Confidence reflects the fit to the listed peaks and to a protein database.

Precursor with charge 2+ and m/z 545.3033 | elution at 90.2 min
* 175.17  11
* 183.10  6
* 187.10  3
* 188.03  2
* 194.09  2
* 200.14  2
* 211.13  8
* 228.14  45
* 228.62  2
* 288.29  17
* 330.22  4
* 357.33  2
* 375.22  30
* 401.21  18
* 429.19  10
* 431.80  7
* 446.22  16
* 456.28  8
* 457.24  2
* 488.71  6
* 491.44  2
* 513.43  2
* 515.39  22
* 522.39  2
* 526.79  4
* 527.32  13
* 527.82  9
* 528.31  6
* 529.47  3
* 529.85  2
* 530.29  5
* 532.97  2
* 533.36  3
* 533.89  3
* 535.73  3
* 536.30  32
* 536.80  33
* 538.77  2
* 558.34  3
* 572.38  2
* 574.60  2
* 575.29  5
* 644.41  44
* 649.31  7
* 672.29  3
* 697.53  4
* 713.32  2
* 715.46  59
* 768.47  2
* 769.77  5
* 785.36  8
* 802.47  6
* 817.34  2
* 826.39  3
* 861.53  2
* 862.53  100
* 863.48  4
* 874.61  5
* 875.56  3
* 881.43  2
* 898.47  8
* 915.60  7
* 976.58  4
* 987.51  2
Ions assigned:
y1 175.17
y2 288.29
y3 401.21
y4 515.39
y5 644.41
y6 715.46
y7 862.53
y7++ 431.80
y8 976.58
b2 228.14
b3 375.22
b4 446.22
b5 575.29
b7 802.47
b8 915.60
y6-H2O 697.53
b2-NH3 211.13
b3-H2O 357.33
b4-NH3 429.19
b5-NH3 558.34
b6-NH3 672.29
b7-NH3 785.36
b8-NH3 898.47
a2 200.14
parent-H2O++ 536.30
y7 M+1 863.48
Proposed peptide: LNFAENLLR (firm)
PTMs: none; Elemental formula: C49H80N14O14; Error: -5.3 ppm; Source protein: Acetoacetate--CoA ligase (AB1Y20_007478, A0AB34IV47); Taxon: Prymnesium parvum; Order taken from the database: none

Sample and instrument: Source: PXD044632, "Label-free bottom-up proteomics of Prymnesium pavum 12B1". Sample source (organism): Prymnesium parvum. Experimental condition: strain: 12B1; material: lyophilized cell pellet; extract: tryptic peptides (urea/SDS lysate). Digestion enzyme: trypsin. Fragmentation was carried out by CID, with Orbitrap Fusion as the instrument. Low-resolution MS/MS; allow 0.5 m/z on fragment masses.